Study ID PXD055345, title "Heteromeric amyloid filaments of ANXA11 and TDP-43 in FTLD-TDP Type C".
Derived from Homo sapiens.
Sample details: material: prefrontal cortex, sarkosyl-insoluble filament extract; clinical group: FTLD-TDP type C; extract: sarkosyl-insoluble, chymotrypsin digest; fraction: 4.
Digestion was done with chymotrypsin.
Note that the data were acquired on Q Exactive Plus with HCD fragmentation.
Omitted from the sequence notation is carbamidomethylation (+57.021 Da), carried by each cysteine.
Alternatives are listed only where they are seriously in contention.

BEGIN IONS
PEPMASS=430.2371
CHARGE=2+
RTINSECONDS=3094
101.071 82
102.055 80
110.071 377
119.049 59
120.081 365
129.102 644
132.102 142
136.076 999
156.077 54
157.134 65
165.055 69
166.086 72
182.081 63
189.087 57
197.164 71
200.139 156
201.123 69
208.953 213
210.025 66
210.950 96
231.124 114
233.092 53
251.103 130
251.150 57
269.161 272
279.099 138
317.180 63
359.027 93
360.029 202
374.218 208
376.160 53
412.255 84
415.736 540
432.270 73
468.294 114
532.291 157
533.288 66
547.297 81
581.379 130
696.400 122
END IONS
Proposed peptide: YDIAKHL
How sure: 99%
Calculated mass: 858.4600 Da
Precursor mass error: -0.4 ppm
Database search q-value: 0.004
Cleavage: one end was not made by the enzyme
Peak annotations:
immonium H 110.071
y1 132.102
immonium Y 136.076
a2 251.103
y2-H2O 251.150
y2 269.161
b2 279.099
y4 468.294
y5 581.379
y6 696.400